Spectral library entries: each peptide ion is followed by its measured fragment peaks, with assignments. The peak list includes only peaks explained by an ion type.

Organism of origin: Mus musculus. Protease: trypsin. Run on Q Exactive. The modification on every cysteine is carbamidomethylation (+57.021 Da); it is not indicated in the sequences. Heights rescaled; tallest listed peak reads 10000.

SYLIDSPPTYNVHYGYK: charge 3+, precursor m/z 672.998
147.113/592[y1+] 157.098/1009[int(SP-CO)] 185.092/467[int(SP)] 199.181/1987[int(LI-CO)] 201.124/470[int(ID-CO)]
203.067/184[int(DS)] 223.108/10000[a2+] 227.175/387[int(LI)] 229.119/901[int(ID)] 251.103/6143[b2+]
298.140/169[int(IDS-H2O)] 310.176/206[y2+] 316.150/182[int(IDS)] 342.201/428[int(LID)] 364.187/1927[b3+]
367.199/829[y3+] 530.262/1046[y4+] 573.266/228[int(PPTYN)] 575.284/204[int(PTYNV)] 621.302/1047[y10++]
660.822/498[y11-H2O++] 667.320/1180[y5+] 669.829/5742[y11++] 712.338/455[int(PTYNVH)] 713.344/638[y12++]
766.392/369[y6+] 880.432/568[y7+] 1043.495/664[y8+] 1144.545/568[y9+] 1241.602/2581[y10+]
1338.648/496[y11+] 1339.646/767[y11+ isotope]
Assignment confidence: 0.99

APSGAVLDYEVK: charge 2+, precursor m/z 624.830
101.072/768[int(GA-CO)] 102.056/3452[Imm-E] 129.066/696[int(GA)] 129.103/9917[y1-H2O+] 130.087/3083[y1-NH3+]
136.076/8745[Imm-Y] 141.103/10000[a2+] 147.113/6655[y1+] 157.097/2581[int(PS-CO)] 169.098/5562[b2+]
185.093/2905[int(PS)] 185.166/659[int(VL-CO)] 198.088/919[int(SGA-H2O)] 201.124/3342[int(LD-CO)] 213.161/735[int(VL)]
216.099/3276[int(SGA)] 228.136/715[a3+] 229.118/1637[int(LD)] 242.113/2087[int(PSG)] 246.182/4656[y2+]
256.131/710[b3+] 293.113/1554[int(YE)] 313.151/2710[b4+] 315.166/668[int(SGAV)] 538.288/3027[y4+]
589.309/4128[y11++] 653.313/2489[y5+] 766.401/3474[y6+] 865.463/3213[y7+] 993.518/2389[y9+]
1080.562/5752[y10+]
Assignment confidence: 0.99

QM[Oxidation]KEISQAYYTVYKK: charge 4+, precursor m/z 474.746
136.076/10000[Imm-Y] 147.113/1052[y1+] 173.129/544[int(IS-CO)] 183.114/150[int(IS-H2O)] 198.088/169[int(SQ-H2O)]
201.124/552[int(IS)] 207.113/1024[int(AY-CO)] 216.098/896[int(SQ)] 235.108/222[int(AY)] 247.108/391[int(YT-H2O)]
257.197/174[y2-H2O+] 265.116/279[int(YT)] 275.208/1204[y2+] 287.135/438[int(SQA)] 292.166/1610[int(YK)]
346.176/200[int(YTV-H2O)] 358.671/151[b6-NH3++] 364.188/176[int(YTV)] 387.169/407[b3-NH3+] 401.231/176[y6++]
438.272/1965[y3+] 466.730/184[b8++] 482.758/191[y7++] 515.232/167[b4-H2O+] 516.213/886[b4-NH3+]
537.341/1117[y4+] 573.804/162[y9-NH3++] 629.297/525[b5-NH3+] 801.448/833[y6+] 964.511/502[y7+]
1035.564/173[y8+]
Assignment confidence: 0.99

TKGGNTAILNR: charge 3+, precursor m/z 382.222
84.082/2401[Imm-K-NH3] 86.097/10000[Imm-L/I] 87.056/592[Imm-N] 112.087/323[Imm-R-NH3] 157.134/148[int(AI-CO)]
158.093/473[y1-NH3+] 175.119/2469[y1+] 185.129/325[int(AI)] 230.149/273[b2+] 271.142/460[b6-H2O++]
272.136/796[y2-NH3+] 289.162/668[y2+] 385.219/168[y3-NH3+] 402.246/1647[y3+] 458.233/191[b5+]
515.332/2054[y4+] 541.272/401[b6-H2O+] 559.281/162[b6+] 586.367/155[y5+] 630.316/142[b7+]
Assignment confidence: 0.99